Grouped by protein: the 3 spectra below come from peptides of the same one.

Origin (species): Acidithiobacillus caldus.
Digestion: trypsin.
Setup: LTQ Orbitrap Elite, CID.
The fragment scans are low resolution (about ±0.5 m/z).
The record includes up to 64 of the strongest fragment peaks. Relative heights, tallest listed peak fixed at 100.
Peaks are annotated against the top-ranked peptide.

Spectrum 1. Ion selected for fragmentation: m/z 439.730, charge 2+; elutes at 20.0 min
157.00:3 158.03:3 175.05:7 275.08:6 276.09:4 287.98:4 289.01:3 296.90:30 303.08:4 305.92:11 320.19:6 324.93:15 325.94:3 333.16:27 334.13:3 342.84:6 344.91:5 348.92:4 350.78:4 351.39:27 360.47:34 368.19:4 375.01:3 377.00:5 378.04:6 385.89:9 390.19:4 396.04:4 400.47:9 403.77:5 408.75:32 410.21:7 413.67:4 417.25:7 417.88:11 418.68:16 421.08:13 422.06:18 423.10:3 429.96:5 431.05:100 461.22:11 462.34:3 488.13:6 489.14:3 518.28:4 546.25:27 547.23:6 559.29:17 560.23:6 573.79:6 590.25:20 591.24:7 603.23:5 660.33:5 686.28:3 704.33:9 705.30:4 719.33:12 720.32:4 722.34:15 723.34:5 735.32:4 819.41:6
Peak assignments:
175.05  y1
333.16  y3
559.29  y5
722.34  y6
320.19  b2
417.25  b3
546.25  b4
603.23  b5
704.33  b6
303.08  b2-NH3
686.28  b6-H2O
518.28  a4
431.05  prec-H2O++
547.23  b4 13C
560.23  y5 13C
723.34  y6 13C
Sequences that fit:
1. RYPEGTR - 99%

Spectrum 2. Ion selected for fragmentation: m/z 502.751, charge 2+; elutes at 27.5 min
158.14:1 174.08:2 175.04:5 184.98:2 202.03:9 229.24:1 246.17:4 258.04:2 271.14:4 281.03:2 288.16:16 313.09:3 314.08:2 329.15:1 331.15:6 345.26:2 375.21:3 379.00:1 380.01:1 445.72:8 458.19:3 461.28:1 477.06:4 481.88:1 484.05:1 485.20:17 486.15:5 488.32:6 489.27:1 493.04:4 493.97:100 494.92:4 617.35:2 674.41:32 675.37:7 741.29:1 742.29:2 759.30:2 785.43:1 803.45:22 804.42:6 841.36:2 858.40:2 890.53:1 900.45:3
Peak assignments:
246.17  y2
375.21  y3
488.32  y4
674.41  y6
803.45  y7
445.72  y8++
202.03  b2
331.15  b3
759.30  b7
858.40  b8
184.98  b2-NH3
313.09  b3-H2O
742.29  b7-NH3
841.36  b8-NH3
174.08  a2
493.97  prec-H2O++
489.27  y4 13C
675.37  y6 13C
804.42  y7 13C
Sequences that fit:
1. NSEGELEVK - 99%

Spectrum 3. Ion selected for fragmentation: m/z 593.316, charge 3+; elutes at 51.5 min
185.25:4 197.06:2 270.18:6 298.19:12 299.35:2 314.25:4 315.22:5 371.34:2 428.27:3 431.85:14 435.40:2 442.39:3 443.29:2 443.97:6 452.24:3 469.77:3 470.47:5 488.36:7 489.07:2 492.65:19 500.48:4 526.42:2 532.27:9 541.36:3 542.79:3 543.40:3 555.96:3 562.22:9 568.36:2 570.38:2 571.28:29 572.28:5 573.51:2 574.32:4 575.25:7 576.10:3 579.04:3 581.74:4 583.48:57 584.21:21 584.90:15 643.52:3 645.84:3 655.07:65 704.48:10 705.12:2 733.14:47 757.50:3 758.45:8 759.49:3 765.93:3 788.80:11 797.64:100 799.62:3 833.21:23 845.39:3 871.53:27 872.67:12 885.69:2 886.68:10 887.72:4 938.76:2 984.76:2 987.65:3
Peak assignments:
431.85  y7++
488.36  y8++
562.22  y9++
655.07  y11++
704.48  y12++
733.14  y13++
797.64  y14++
532.27  y14+++
833.21  y15++
185.25  b2
314.25  b3
371.34  b4
542.79  b11++
452.24  b5-H2O
571.28  a6
788.80  y14-H2O++ or y14-NH3++
Sequences that fit:
1. LAEGVEGFLPAREYAR - 99%

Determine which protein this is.
30S ribosomal protein S1 (BAE27_06585, A0A1E7YN56).

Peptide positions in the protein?
NSEGELEVK (64-72), RYPEGTR (282-288), LAEGVEGFLPAREYAR (479-494).

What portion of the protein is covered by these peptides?
Residues covered: 32; residues in the protein: 573; coverage: 6%.